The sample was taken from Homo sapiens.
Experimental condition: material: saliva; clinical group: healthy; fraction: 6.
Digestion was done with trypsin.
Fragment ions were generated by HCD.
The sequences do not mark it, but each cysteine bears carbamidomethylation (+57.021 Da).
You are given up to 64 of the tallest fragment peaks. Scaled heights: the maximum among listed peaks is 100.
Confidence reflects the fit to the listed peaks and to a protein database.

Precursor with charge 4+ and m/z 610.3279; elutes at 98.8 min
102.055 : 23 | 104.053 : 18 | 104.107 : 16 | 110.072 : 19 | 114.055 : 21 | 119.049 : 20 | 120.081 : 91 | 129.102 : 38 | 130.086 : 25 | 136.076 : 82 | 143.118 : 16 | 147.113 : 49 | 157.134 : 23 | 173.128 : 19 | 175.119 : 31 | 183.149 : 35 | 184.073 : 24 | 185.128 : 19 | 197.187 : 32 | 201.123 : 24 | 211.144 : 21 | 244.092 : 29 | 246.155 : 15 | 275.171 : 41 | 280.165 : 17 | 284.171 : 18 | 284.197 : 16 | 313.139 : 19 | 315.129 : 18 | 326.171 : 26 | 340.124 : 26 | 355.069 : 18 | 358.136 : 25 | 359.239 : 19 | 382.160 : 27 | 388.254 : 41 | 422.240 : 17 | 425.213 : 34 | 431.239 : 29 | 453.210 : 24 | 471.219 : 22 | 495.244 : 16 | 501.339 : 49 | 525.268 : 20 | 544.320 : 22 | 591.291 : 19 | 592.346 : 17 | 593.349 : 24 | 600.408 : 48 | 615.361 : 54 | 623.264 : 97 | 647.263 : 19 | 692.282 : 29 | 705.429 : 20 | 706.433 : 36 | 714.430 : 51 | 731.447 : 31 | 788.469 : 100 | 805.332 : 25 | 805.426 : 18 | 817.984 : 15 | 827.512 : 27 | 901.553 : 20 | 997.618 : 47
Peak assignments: 102.055 -> a1, 104.053 -> imm M, 120.081 -> imm F, 129.102 -> y1-H2O, 130.086 -> y1-NH3, 136.076 -> imm Y, 147.113 -> y1, 157.134 -> internal AL-CO, 183.149 -> internal PI-CO, 185.128 -> internal AL, 201.123 -> y2-NH3, 211.144 -> internal PI, 244.092 -> b2, 275.171 -> y3, 284.197 -> internal LLG, 340.124 -> b3-H2O, 358.136 -> b3, 388.254 -> y4, 453.210 -> b4-H2O, 471.219 -> b4, 501.339 -> y5, 600.408 -> y6, 731.447 -> y7, 788.469 -> y8, 901.553 -> y9
Top hit: ENNIFYSPISITSALGMVLLGAK - 0.99
Modifications: none; Monoisotopic mass: 2437.2927 Da; Precursor error: -4.2 ppm; Cleavages seen: 11 of 22; Order not shown by the fragments: E1-N2, F5-A14, G21-A22